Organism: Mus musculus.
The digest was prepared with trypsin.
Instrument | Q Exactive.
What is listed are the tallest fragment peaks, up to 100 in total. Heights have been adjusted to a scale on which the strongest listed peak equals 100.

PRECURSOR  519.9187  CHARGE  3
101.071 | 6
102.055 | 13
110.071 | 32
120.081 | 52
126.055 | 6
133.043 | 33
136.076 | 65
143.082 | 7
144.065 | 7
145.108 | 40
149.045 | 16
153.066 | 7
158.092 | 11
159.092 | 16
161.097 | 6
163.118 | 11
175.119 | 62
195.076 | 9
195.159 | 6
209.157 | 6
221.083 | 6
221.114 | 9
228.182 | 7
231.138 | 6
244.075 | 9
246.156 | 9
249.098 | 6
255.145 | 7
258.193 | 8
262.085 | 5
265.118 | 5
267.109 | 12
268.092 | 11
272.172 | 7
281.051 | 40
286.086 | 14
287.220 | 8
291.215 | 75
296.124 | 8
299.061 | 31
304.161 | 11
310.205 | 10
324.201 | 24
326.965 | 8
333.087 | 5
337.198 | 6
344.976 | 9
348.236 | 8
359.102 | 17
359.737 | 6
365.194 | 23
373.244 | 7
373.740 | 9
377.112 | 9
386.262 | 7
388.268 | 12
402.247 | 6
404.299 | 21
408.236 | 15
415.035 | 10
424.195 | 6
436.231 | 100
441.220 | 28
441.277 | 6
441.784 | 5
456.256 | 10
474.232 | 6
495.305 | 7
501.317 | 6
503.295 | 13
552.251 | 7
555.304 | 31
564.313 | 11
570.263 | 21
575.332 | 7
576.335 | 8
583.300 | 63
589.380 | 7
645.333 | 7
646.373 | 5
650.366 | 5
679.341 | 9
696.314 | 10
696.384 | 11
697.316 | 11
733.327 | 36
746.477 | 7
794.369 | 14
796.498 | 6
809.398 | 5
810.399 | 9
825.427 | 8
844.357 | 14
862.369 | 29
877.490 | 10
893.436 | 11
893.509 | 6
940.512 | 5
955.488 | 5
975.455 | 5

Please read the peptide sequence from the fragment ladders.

Precursor m/z 519.9187, charge 3+, neutral mass 1556.734 Da.

y ladder as read from the C-terminus, with water plus a proton (19.018) as the base:
y1 175.119: +156.101 = R
y2 304.161: +129.042 = E
y3 441.220: +137.059 = H
y4 570.263: +129.043 = E
y5 733.327: +163.064 = Y
y6 862.369: +129.042 = E
y7 975.455: +113.086 = L/I
Remaining mass between the last y ion and MH+: 582.29 = a gap of unknown composition

We read the b series from the N-terminus, starting from a proton (1.007):
b2 365.194: +364.187 = possibly G + Y, after taking off the terminal +144.10 (order not shown)
b3 436.231: +71.037 = A
b4 583.300: +147.069 = F
b5 696.384: +113.084 = L/I
b6 825.427: +129.043 = E

What the steps support is {364.187}AFLEYEHER; they leave the rest open. Any L could be I.

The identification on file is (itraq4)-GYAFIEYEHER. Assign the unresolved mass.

(itraq4)-GY weighs 364.187, for the gap of 364.187.
Total: 1556.738 Da calculated, 1556.734 Da from the precursor.

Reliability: almost certain
Fragment ions: 436.231 -> b3, 136.076 -> imm(Y), 583.300 -> b4, 175.119 -> y1, 120.081 -> imm(F), 145.108 -> whole tag, 733.327 -> y5, 110.071 -> imm(H), 555.304 -> a4, 862.369 -> y6, 441.220 -> y3, 365.194 -> b2, 570.263 -> y4, 408.236 -> a3, 844.357 -> y6-18, 102.055 -> imm(E), 267.109 -> int(EH), 696.384 -> b5, 158.092 -> y1-17, 304.161 -> y2, 221.114 -> y3^2+, 825.427 -> b6, 552.251 -> y4-18, 424.195 -> y3-17, 337.198 -> a2, 249.098 -> int(EH-18), 975.455 -> y7